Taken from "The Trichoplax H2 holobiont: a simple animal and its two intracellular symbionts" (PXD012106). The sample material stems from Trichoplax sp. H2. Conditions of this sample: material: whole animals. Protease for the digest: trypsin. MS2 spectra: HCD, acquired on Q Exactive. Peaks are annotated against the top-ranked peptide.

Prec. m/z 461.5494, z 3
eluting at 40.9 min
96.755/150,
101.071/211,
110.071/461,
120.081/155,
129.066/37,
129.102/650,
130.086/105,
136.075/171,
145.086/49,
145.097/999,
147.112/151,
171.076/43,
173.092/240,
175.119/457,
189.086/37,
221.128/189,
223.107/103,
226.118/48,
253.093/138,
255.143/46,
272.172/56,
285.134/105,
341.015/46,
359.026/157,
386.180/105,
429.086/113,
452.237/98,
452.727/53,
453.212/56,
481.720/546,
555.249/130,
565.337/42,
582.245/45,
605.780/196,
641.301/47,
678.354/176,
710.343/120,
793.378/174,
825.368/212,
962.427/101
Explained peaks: 175.119 -> y1 | 453.212 -> y3 | 582.245 -> y4 | 710.343 -> y5 | 825.368 -> y6 | 962.427 -> y7 | 481.720 -> y7++ | 555.249 -> y8++ | 605.780 -> y9++ | 641.301 -> y10++ | 173.092 -> b2 | 145.097 -> a2 | 253.093 -> int(HD) | 285.134 -> int(FH) | 386.180 -> int(TFH) | 110.071 -> imm H | 120.081 -> imm F | 136.075 -> imm Y
First choice: TATFHDKEYDR
Reliability: 0.99
Elemental formula: C60H87N17O21; Theoretical neutral mass: 1381.6262 Da; Bond coverage: 9 of 10